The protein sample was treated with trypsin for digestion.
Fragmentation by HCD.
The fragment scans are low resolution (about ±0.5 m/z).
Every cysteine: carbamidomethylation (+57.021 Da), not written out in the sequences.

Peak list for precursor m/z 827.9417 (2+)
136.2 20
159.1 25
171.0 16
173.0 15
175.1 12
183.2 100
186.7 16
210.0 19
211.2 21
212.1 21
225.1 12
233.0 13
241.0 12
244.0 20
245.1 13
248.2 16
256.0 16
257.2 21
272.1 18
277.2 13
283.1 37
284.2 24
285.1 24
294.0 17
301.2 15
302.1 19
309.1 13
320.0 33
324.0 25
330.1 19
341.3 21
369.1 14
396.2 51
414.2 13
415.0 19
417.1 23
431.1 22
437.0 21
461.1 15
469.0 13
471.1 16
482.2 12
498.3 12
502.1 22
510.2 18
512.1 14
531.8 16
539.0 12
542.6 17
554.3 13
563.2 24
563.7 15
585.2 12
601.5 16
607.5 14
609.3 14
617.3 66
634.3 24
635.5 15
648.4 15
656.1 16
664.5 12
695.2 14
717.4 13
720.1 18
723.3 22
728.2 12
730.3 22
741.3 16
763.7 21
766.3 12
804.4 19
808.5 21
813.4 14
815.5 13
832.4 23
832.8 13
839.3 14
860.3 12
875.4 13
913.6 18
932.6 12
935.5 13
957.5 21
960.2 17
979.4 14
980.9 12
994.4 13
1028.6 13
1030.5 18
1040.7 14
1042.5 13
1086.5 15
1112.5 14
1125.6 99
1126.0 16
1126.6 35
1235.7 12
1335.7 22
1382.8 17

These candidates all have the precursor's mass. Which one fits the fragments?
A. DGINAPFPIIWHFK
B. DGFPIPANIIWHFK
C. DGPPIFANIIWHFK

Choice B, DGFPIPANIIWHFK. Matched b and y fragment ions: 6 for A, 12 for B and 7 for C.

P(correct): 99%
Marked peaks:
159.1	imm(W)
173.0	b2+
294.0	y2+
302.1	b3-H2O+
320.0	b3+
414.2	y3-NH3+
417.1	b4+
431.1	y3+
512.1	b5-H2O+
563.2	y9++
609.3	b6-H2O+
617.3	y4+
730.3	y5+
957.5	y7+
1028.6	y8+
1125.6	y9+
1335.7	y11+